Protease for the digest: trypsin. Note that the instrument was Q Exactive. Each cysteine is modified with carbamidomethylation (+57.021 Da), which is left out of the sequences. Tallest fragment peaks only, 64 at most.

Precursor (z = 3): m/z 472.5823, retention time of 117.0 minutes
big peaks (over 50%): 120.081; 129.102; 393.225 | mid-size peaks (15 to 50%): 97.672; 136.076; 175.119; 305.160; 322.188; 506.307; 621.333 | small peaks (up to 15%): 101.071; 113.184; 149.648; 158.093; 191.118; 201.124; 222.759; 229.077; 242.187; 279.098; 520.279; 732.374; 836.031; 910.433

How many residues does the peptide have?
It contains 11 residues.

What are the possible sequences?
- LKYDFQDLAFR (prob. 98%)

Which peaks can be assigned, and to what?
m/z 120.08: imm. F
m/z 393.23: y3
m/z 621.33: y5
m/z 136.08: imm. Y
m/z 506.31: y4
m/z 175.12: y1
m/z 322.19: y2
m/z 305.16: y2-NH3
m/z 101.07: imm. Q
m/z 732.37: y6-NH3
m/z 520.28: b4
m/z 279.10: internal YD
m/z 910.43: b7
m/z 242.19: b2
m/z 158.09: y1-NH3

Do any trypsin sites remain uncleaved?
1 found, after K2.

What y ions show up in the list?
y1, y2, y3, y4 and y5.